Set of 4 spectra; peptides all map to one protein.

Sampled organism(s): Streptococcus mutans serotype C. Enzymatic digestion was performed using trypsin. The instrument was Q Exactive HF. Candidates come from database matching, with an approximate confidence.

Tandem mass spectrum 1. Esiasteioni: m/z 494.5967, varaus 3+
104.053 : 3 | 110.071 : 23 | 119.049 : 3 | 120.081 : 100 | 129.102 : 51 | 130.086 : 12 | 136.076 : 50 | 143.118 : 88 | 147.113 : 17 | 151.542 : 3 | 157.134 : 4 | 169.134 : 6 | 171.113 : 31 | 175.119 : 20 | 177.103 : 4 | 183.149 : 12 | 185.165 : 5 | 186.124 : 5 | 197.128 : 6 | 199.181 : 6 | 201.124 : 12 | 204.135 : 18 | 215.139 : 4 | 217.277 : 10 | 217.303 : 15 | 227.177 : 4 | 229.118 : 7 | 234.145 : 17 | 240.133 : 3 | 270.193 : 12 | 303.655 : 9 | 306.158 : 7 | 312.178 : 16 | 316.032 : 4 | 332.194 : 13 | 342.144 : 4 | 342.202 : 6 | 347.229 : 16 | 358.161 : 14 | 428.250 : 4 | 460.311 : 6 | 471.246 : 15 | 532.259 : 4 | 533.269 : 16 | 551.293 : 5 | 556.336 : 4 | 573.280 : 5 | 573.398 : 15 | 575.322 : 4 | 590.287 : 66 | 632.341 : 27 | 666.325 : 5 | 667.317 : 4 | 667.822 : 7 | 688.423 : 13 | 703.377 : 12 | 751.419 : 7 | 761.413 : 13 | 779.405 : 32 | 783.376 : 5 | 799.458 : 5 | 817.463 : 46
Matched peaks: 147.113 = y1, 204.135 = y2, 332.194 = y4, 533.269 = y6, 590.287 = y7, 703.377 = y8, 186.124 = b2, 428.250 = b4, 575.322 = b5, 632.341 = b6, 779.405 = b7, 129.102 = y1-H2O, 130.086 = y1-NH3, 751.419 = a7, 120.081 = Imm-F
Ranking:
* KGEIFGFLGSNGAGK	confident, 99%

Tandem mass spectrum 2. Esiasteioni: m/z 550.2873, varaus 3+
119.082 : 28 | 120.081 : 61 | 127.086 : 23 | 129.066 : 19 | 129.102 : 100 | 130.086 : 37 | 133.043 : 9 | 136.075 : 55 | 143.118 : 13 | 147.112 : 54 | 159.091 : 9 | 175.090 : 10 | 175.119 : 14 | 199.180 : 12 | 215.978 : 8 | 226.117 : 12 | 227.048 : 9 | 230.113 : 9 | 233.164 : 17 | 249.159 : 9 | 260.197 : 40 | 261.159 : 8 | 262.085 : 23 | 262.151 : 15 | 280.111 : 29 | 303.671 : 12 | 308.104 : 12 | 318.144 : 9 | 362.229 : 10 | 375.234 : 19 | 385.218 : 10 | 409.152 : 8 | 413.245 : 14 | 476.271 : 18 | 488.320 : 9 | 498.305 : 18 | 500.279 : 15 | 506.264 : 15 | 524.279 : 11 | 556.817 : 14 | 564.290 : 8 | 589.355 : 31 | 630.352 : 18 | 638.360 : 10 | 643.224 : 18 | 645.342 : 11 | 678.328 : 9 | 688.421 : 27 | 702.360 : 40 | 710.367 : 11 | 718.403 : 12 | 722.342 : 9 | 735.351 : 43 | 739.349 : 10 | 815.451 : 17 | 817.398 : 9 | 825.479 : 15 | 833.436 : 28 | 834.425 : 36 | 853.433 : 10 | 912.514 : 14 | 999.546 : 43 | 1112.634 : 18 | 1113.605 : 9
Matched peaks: 147.112 = y1, 260.197 = y2, 476.271 = y4, 589.355 = y5, 688.421 = y6, 825.479 = y7, 413.245 = y7++, 912.514 = y8, 999.546 = y9, 500.279 = y9++, 1112.634 = y10, 556.817 = y10++, 630.352 = y11++, 710.367 = y12++, 129.066 = b2, 230.113 = b3, 129.102 = y1-H2O, 130.086 = y1-NH3, 409.152 = int(TC[Carbamidomethyl]F), 120.081 = Imm-F, 133.043 = Imm-C(cam)
Ranking:
* GATC[Carbamidomethyl]FLSSHVLSEIK	fairly confident, 90%

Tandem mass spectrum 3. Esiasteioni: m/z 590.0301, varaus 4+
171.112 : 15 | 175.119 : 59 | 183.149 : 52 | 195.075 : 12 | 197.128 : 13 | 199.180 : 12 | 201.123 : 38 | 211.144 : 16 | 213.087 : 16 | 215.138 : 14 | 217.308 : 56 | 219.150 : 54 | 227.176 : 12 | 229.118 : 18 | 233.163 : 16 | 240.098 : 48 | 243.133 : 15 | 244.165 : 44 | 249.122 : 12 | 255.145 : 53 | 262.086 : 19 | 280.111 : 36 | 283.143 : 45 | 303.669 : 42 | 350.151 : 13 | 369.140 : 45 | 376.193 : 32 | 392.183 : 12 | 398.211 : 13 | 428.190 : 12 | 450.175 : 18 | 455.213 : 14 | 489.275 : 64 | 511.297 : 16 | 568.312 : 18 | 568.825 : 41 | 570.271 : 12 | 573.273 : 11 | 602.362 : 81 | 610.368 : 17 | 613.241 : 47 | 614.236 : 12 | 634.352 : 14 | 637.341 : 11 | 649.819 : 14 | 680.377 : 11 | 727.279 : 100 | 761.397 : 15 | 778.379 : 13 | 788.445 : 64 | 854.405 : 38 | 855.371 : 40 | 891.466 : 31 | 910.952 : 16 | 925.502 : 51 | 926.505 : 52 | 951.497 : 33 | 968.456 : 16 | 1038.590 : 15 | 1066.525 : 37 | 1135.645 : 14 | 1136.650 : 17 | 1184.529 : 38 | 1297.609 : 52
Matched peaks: 175.119 = y1, 450.175 = y3, 613.241 = y4, 727.279 = y5, 855.371 = y6, 428.190 = y6++, 968.456 = y7, 1184.529 = y9, 1297.609 = y10, 854.405 = y14++, 910.952 = y15++
Ranking:
* GATC[Carbamidomethyl]FLSSHVLSEIKNYC[Carbamidomethyl]DR	confident, 99%

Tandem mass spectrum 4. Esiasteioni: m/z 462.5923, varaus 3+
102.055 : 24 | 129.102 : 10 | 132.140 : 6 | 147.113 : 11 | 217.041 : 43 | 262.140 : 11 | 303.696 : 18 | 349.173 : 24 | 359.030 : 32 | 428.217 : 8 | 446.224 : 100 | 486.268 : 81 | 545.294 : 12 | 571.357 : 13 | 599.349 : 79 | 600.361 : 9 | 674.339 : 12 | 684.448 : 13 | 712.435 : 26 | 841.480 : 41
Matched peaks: 147.113 = y1, 262.140 = y2, 349.173 = y3, 446.224 = y4, 545.294 = y5, 674.339 = y6, 486.268 = b4, 599.349 = b5, 712.435 = b6, 841.480 = b7, 129.102 = y1-H2O, 428.217 = y4-H2O, 571.357 = a5, 102.055 = Imm-E
Ranking:
* RLSELLEVPSDK	confident, 99%

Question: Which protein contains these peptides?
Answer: ABC transporter ATP-binding protein (IGS65_002910, A0AAX1K4M4).

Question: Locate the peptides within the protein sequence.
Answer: KGEIFGFLGSNGAGK (34-48), RLSELLEVPSDK (119-130), GATCFLSSHVLSEIK (184-198), GATCFLSSHVLSEIKNYCDR (184-203).

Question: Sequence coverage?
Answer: 16% (47 of 286 residues).